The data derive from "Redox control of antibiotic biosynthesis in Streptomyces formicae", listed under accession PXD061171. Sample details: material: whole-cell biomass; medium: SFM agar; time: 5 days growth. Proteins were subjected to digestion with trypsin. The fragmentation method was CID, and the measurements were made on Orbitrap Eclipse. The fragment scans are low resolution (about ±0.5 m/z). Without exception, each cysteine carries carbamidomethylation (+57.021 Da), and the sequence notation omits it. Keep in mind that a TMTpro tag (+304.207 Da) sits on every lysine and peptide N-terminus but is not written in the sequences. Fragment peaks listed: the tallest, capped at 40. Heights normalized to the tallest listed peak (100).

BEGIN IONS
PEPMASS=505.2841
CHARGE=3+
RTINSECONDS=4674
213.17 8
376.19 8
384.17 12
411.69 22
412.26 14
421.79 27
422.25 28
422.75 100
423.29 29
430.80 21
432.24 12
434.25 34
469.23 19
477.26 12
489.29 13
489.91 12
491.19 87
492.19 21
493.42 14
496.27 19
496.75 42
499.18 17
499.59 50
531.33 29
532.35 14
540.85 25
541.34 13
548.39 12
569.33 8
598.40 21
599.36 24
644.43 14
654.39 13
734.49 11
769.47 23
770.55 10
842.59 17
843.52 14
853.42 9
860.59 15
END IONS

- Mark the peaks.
  y5+ 491.19
precursor-H2O+++ 499.59
y4+ 434.25
b2+ 531.33
b5-H2O++ 421.79
b7++ 540.85
b5++ 430.80
b5+ 860.59
b3+ 644.43
b2+ 13C 532.35
y6+ 654.39
b8++ 569.33

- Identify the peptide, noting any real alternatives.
  1. IIIDTYGGMAR (confidence 0.99)

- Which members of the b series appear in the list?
  b2, b3, b5, b7 and b8.